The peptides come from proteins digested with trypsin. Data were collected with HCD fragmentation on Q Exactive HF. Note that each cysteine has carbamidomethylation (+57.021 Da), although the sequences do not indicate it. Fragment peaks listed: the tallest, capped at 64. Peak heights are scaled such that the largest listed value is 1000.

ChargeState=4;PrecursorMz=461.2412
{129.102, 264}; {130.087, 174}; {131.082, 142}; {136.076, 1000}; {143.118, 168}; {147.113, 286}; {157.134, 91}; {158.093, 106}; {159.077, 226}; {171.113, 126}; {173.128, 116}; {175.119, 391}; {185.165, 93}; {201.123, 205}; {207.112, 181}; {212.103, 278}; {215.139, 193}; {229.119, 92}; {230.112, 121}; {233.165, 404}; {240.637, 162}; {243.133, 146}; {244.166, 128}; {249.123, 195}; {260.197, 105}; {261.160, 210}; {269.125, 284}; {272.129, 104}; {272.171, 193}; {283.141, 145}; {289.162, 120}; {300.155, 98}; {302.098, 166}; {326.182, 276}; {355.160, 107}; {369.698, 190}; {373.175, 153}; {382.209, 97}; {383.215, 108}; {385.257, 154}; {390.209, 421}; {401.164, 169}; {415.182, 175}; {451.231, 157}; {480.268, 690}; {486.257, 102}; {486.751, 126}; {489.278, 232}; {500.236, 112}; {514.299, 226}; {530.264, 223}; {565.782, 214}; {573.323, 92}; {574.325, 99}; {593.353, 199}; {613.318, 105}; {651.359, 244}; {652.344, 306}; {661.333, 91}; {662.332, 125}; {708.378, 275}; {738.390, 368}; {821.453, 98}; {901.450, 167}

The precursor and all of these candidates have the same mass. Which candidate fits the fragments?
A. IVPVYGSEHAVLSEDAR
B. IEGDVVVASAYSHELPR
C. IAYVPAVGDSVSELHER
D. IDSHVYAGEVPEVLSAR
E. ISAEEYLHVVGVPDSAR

Result: B, IEGDVVVASAYSHELPR.

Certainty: 99%
Explained peaks:
* 136.076 = immonium Y
* 158.093 = y1-NH3+
* 175.119 = y1+
* 212.103 = ASA-H2O internal
* 215.139 = a2+
* 230.112 = ASA internal
* 243.133 = b2+
* 272.171 = y2+
* 300.155 = b3+
* 302.098 = EGD internal
* 326.182 = y5++
* 369.698 = y6++
* 385.257 = y3+
* 401.164 = EGDV internal
* 415.182 = b4+
* 451.231 = y7++
* 486.751 = y8++
* 514.299 = y4+
* 530.264 = y9++
* 565.782 = y10++
* 613.318 = b6+
* 651.359 = y5+
* 738.390 = y6+
* 901.450 = y7+